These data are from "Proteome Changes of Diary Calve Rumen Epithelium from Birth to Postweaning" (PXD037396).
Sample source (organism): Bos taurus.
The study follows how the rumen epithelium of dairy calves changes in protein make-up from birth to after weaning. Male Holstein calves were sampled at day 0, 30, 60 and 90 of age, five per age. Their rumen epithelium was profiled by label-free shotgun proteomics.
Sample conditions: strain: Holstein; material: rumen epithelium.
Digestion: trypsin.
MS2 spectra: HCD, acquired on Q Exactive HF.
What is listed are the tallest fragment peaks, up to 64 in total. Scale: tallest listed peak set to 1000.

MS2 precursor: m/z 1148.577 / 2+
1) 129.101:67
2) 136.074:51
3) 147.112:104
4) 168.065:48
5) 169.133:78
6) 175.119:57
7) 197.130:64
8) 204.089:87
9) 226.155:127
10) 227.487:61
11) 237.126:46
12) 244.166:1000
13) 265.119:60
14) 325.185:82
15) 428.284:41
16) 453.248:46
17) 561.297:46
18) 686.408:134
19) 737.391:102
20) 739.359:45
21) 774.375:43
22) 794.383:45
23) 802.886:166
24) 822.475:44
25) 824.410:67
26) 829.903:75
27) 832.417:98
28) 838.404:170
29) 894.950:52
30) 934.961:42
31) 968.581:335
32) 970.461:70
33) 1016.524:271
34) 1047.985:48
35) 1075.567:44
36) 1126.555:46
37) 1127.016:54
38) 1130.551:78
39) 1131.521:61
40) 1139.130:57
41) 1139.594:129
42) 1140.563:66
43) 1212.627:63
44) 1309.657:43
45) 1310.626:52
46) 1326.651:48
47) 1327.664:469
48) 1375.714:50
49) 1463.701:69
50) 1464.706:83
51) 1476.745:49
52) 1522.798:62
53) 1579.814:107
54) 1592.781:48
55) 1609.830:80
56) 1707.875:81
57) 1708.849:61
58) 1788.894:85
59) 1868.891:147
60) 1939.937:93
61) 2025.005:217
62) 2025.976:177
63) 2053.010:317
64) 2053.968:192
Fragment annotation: -
Proposed sequence: not identified